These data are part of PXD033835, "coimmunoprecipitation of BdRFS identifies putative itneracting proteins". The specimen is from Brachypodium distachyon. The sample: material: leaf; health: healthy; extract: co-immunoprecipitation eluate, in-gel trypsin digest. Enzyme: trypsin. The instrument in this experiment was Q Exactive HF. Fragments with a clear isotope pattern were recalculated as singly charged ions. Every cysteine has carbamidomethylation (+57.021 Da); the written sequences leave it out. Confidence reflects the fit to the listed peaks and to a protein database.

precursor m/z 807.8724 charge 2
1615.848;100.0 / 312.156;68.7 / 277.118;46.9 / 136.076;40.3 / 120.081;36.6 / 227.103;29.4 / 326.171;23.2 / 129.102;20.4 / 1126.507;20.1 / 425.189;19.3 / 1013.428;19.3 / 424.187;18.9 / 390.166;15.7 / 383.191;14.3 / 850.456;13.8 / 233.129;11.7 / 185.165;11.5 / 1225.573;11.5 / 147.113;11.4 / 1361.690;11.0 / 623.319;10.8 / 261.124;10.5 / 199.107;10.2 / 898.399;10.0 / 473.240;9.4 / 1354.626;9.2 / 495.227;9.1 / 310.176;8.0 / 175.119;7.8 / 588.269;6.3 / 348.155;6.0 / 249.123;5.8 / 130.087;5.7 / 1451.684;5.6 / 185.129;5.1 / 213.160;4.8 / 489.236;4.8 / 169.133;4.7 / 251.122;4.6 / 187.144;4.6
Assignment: YPEVIDFYDYYK
Match probability: 99%
Modified residues: none | Formula: C80H103N13O23 | Calculated monoisotopic mass: 1613.7290 Da | Share of listed intensity explained: 41% | Bonds covered: 10 of 11 | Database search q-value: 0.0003 | Organism: Brachypodium distachyon | Neutral mass: 1613.730 Da | Stretches of unproven order: F7-Y8
Peaks accounted for:
Imm-F	120.081
y1-H2O	129.102
y1-NH3	130.087
Imm-Y	136.076
y1	147.113
a2	233.129
b2	261.124
y2	310.176
int PEV	326.171
b3	390.166
y3	473.240
b4	489.236
y4	588.269
y6	898.399
y7	1013.428
y8	1126.507
y9	1225.573
y10	1354.626
y11	1451.684